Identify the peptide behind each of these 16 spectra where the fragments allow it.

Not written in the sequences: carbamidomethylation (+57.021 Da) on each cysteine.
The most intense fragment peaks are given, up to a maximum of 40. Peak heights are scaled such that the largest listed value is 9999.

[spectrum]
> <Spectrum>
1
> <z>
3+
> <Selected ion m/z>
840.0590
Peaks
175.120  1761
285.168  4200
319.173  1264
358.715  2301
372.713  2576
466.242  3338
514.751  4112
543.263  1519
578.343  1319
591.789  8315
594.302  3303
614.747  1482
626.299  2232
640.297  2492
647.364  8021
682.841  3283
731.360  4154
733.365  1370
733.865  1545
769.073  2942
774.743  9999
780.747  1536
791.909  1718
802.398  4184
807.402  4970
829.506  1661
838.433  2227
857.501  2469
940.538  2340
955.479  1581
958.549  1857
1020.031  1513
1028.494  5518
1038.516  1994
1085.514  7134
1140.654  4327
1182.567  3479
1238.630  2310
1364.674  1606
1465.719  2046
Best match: RQPPVS(+79.97)PLTLS(+79.97)PGPEAHQGFSR
Reliability: 99%
Peak assignments:
mz,ion
591.789,y11^2
647.364,b6-H3PO4
1085.514,y10
1028.494,y9
807.402,prec-H3PO4^3
285.168,b2
802.398,y7
731.360,y6
514.751,y9^2
1182.567,y11
466.242,y4
594.302,y5
682.841,y13-H3PO4^2
372.713,b7-H3PO4^2
857.501,b8-H3PO4
1238.630,b11-H3PO4
626.299,y12-H3PO4^2
838.433,y16-H3PO4^2
1465.719,y14-H3PO4
1038.516,b9-H2O
958.549,b9-H3PO4
175.120,y1
1364.674,y13-H3PO4
955.479,b8
733.865,y14-H3PO4^2 iso1
543.263,y10^2
733.365,y14-H3PO4^2
578.343,b5

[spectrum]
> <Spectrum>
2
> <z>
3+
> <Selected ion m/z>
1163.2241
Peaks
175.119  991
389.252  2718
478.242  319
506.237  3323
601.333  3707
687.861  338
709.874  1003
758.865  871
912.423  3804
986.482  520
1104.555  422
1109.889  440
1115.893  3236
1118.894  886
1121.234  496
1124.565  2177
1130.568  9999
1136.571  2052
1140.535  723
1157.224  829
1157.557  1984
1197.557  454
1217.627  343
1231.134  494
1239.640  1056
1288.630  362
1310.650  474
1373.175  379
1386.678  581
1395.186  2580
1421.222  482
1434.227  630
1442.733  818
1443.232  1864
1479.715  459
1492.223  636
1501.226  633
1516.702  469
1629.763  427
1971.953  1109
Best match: unassigned

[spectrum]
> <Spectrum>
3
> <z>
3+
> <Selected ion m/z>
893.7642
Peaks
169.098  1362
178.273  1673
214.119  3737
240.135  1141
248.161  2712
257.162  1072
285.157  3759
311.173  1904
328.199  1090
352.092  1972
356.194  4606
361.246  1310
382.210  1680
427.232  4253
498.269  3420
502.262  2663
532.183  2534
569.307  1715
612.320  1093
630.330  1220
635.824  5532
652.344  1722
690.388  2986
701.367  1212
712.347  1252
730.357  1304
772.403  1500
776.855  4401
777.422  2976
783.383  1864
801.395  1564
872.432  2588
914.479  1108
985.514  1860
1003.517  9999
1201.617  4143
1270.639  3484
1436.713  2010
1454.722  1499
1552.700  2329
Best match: AAAAAAAATMALAAPSS(+79.97)PTPESPTMLTK
Reliability: 95%
Peak assignments:
mz,ion
1003.517,y9
635.824,y12-H3PO4^2
356.194,b5
776.855,y14^2
427.232,b6
1201.617,y11
285.157,b4
214.119,b3
1270.639,y12-H3PO4
498.269,b7
690.388,y6
777.422,y7
248.161,y2
502.262,y9^2
872.432,b11
1552.700,y14
352.092,int. PSS(+79.97)
783.383,b10-H2O
985.514,b12
652.344,b9-H2O
569.307,b8
801.395,b10
1454.722,y14-H3PO4
169.098,int. AP
361.246,y3
240.135,int. AAP
328.199,a5
257.162,a4

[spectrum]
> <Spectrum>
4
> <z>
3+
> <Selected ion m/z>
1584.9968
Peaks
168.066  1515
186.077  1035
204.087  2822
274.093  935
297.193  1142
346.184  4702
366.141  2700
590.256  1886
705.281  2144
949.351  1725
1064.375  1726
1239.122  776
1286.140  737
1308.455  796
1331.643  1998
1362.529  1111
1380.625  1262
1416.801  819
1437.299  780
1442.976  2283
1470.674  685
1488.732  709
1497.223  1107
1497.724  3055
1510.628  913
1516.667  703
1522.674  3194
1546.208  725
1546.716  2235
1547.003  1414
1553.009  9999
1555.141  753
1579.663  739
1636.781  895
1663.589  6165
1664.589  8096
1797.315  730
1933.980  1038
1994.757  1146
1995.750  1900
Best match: no reliable match

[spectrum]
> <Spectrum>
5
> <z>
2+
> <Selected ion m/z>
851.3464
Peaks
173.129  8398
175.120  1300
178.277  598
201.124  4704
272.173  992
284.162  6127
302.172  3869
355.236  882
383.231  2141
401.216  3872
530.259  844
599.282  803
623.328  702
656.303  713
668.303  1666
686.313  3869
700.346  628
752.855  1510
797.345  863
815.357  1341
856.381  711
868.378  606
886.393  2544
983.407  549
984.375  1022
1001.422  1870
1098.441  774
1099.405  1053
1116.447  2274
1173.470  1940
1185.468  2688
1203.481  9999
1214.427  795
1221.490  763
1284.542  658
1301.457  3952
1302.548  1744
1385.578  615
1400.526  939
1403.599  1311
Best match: SLTVSDDAESS(+79.97)EPER
Reliability: 90%
Other possibilities: SLTVSDDAES(+79.97)SEPER, probability 10%
The site of the modification is ambiguous.
Peak assignments (first sequence):
mz,ion
173.129,a2
284.162,b3-H2O
201.124,b2
401.216,y3
302.172,b3
686.313,y6-H3PO4
886.393,y8-H3PO4
1116.447,y10-H3PO4
383.231,b4-H2O
1001.422,y9-H3PO4
1302.548,y12-H3PO4
815.357,y7-H3PO4
1403.599,y13-H3PO4
175.120,y1
1099.405,y9
984.375,y8
1400.526,y12
530.259,y4
599.282,y5-H3PO4
1214.427,y10

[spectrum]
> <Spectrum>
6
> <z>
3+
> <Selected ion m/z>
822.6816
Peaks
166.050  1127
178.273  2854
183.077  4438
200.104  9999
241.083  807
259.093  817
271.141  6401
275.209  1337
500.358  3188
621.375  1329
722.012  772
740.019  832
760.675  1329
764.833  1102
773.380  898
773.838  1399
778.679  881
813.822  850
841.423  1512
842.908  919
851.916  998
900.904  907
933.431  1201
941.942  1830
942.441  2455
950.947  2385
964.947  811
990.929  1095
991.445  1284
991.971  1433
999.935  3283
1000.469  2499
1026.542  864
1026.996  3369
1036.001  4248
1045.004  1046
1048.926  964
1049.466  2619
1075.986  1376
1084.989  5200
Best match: no reliable match

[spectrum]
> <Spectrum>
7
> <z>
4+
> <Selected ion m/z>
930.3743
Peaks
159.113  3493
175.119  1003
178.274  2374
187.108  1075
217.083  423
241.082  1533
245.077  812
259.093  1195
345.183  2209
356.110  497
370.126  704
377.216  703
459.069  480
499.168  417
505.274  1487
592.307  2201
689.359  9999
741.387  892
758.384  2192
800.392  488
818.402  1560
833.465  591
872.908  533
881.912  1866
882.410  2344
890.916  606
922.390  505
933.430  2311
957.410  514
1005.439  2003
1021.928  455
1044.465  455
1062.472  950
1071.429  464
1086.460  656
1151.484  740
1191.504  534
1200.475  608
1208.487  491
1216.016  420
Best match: none found

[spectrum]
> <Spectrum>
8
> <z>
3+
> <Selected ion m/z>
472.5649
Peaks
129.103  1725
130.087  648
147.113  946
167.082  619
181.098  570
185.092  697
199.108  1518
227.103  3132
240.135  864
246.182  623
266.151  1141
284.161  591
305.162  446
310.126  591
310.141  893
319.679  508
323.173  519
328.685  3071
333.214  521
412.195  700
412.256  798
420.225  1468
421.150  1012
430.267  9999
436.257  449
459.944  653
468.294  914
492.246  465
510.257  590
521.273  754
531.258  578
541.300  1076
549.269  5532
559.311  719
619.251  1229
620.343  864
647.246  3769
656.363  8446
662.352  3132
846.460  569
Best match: not identified

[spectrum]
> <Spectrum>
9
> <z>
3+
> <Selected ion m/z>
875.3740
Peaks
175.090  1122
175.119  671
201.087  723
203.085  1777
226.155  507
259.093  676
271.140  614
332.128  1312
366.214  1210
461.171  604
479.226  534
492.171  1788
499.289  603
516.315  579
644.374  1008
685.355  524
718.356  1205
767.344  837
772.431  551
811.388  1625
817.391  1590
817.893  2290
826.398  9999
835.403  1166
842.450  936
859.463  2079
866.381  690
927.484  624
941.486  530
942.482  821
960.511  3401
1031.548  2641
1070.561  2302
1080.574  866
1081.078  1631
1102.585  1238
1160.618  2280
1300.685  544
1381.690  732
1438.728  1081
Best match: MAEESSSSSSSSS(+79.97)PTAATSQQQQLK
Reliability: 70%
Peak assignments:
mz,ion
960.511,y8
1031.548,y9
859.463,y7
203.085,b2
332.128,b3
1102.585,y10
175.090,a2
644.374,y5
461.171,b4
499.289,y4-NH3
516.315,y4
772.431,y6
1300.685,y12
685.355,y13-H3PO4^2

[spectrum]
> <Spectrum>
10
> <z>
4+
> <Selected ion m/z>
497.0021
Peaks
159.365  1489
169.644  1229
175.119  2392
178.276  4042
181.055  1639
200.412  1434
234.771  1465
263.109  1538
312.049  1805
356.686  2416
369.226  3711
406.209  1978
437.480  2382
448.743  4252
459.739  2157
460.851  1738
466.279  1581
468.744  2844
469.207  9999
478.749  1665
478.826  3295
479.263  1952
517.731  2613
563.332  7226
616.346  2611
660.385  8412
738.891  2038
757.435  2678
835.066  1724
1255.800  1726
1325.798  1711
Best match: none found

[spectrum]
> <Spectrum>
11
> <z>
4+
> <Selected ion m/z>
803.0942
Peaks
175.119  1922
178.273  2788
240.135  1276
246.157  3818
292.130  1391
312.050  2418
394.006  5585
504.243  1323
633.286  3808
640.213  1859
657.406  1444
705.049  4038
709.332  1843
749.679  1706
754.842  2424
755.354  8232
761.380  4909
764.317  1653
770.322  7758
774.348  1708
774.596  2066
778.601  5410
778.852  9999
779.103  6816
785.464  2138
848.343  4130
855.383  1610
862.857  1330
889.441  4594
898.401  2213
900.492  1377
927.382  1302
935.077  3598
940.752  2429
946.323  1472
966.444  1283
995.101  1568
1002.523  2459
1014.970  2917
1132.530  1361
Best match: no peptide assigned

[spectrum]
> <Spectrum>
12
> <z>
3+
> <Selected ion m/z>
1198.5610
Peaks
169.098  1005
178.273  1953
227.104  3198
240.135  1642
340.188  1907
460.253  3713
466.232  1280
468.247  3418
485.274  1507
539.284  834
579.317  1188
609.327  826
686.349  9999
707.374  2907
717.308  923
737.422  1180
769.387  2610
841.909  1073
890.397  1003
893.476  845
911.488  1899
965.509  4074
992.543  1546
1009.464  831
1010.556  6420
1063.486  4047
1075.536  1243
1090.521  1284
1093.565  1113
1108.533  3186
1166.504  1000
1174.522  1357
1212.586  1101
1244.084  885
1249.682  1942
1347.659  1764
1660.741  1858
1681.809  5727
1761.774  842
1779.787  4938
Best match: not identified

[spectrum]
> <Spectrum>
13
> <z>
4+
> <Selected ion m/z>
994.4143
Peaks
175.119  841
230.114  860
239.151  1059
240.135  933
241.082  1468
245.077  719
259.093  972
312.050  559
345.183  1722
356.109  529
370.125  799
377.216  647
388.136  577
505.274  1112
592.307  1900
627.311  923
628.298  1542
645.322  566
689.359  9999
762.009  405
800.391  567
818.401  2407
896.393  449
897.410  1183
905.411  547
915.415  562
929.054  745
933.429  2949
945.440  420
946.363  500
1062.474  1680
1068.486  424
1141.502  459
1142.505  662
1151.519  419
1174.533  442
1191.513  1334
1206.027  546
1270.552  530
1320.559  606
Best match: unknown

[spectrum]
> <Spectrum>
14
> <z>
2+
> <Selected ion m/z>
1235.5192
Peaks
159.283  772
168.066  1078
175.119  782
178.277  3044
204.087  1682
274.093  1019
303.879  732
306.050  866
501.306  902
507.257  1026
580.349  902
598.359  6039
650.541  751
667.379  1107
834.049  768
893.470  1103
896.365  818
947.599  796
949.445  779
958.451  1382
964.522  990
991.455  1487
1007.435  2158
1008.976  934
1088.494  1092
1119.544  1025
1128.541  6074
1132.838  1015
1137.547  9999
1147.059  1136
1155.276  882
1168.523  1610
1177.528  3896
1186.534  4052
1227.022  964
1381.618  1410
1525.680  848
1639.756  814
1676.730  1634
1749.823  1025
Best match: unknown

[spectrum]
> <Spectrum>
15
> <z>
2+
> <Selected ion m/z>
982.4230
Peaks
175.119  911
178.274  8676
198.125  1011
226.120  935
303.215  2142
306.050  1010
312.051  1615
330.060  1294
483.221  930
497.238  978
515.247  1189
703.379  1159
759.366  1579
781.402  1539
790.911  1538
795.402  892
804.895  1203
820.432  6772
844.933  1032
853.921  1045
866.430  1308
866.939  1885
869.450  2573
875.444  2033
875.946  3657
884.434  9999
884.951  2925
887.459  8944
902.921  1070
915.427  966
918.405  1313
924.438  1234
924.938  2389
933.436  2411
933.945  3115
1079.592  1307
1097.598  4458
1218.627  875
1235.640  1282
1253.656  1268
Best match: no reliable match

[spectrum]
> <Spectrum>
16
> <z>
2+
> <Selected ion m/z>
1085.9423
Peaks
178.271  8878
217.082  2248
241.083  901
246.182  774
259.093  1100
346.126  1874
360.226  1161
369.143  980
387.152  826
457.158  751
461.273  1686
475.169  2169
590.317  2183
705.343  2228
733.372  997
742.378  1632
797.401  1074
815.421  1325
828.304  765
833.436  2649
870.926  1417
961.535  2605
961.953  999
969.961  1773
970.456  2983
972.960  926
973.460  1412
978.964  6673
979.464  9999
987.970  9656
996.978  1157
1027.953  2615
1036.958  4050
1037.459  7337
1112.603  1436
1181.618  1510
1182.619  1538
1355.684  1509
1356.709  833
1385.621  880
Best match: SEEEQS(+79.97)SSS(+79.97)VKKDETNVK
Reliability: 20%
Other possibilities: SEEEQS(+79.97)S(+79.97)SSVKKDETNVK, probability 20%; SEEEQSS(+79.97)S(+79.97)SVKKDETNVK, probability 15%; SEEEQSSS(+79.97)S(+79.97)VKKDETNVK, probability 15%
The site of the modification is ambiguous.
Peak assignments (first sequence):
mz,ion
1037.459,prec-H3PO4^2 iso1
1036.958,prec-H3PO4^2
833.436,y7
961.535,y8
217.082,b2
705.343,y6
590.317,y5
475.169,b4
346.126,b3
461.273,y4
815.421,y7-H2O
360.226,y3
369.143,int. EEQ-H2O
387.152,int. EEQ
246.182,y2
457.158,b4-H2O

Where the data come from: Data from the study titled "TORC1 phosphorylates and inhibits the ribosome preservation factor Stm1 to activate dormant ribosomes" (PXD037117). The study covers Saccharomyces cerevisiae and Homo sapiens. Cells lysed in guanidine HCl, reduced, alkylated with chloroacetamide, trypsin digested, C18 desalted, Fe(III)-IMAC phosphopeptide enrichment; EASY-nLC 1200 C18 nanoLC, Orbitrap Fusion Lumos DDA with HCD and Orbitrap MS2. The instrument used was Orbitrap Fusion Lumos.